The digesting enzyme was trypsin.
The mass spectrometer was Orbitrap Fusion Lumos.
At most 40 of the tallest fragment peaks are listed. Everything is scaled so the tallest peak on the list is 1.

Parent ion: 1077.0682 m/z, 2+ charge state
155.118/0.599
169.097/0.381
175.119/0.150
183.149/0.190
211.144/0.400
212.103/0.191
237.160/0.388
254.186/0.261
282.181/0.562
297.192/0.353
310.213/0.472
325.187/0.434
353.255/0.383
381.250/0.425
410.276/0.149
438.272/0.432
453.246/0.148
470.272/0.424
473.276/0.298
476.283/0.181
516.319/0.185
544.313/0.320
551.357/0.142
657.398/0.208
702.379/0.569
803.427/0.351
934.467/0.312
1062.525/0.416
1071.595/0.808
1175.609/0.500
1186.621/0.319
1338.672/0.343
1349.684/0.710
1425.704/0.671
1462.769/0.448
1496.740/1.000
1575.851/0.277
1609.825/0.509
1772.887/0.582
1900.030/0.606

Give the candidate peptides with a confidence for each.
1. APLVYIASYLQMTPETLSR, very high, 99%

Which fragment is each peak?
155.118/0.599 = ?
169.097/0.381 = b2
175.119/0.150 = y1
183.149/0.190 = int PL-CO
211.144/0.400 = int PL
212.103/0.191 = ?
237.160/0.388 = ?
254.186/0.261 = a3
282.181/0.562 = b3
297.192/0.353 = ?
310.213/0.472 = int PLV
325.187/0.434 = ?
353.255/0.383 = a4
381.250/0.425 = b4
410.276/0.149 = ?
438.272/0.432 = ?
453.246/0.148 = ?
470.272/0.424 = ?
473.276/0.298 = int PLVY
476.283/0.181 = y4
516.319/0.185 = a5
544.313/0.320 = b5
551.357/0.142 = ?
657.398/0.208 = b6
702.379/0.569 = y6
803.427/0.351 = y7
934.467/0.312 = y8
1062.525/0.416 = y9
1071.595/0.808 = ?
1175.609/0.500 = y10
1186.621/0.319 = ?
1338.672/0.343 = y11
1349.684/0.710 = ?
1425.704/0.671 = y12
1462.769/0.448 = ?
1496.740/1.000 = y13
1575.851/0.277 = ?
1609.825/0.509 = y14
1772.887/0.582 = y15
1900.030/0.606 = ?

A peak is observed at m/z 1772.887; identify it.
The ion observed at m/z 1772.887 is y15. It represents the last 15 residues (YIASYLQMTPETLSR), charge 1+.